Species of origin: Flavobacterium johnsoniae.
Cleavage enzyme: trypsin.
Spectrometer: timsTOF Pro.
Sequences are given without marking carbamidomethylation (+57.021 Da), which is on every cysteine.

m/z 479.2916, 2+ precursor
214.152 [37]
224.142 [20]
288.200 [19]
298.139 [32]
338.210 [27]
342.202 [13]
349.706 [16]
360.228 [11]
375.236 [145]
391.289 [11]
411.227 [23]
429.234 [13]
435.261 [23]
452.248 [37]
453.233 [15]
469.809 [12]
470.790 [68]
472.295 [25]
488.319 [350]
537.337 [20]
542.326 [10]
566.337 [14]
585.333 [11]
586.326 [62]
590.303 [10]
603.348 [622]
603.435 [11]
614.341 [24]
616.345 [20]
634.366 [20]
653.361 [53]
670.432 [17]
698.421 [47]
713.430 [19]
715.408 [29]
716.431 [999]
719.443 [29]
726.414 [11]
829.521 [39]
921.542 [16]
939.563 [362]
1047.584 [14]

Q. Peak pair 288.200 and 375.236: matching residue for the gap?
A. The gap amounts to 87.036; the matching residue is serine (S) at residue mass 87.032.

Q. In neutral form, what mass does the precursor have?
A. 956.569 Da, which is the difference m/z − 1.00728 multiplied by 2.

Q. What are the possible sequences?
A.
1) QILDLSIR (confidence 99%)

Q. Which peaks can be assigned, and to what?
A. a2 at 214.152 | b2-H2O at 224.142 | y2 at 288.200 | b3-NH3 at 338.210 | internal ILD at 342.202 | y3 at 375.236 | internal LDLS at 429.234 | b4-H2O at 452.248 | b4-NH3 at 453.233 | y4 at 488.319 | y5-H2O at 585.333 | y5-NH3 at 586.326 | y5 at 603.348 | y6-H2O at 698.421 | y6 at 716.431 | y7 at 829.521

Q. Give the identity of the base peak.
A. m/z 716.431 represents y6, namely the last 6 residues (LDLSIR), charge 1+.

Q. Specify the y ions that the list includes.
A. y2, y3, y4, y5, y6 and y7.

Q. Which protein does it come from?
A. UvrABC system protein C (uvrC, A5FM03), residues 342 to 349.

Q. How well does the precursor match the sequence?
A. Compared with the calculated m/z (479.2900), the error amounts to +3.3 ppm.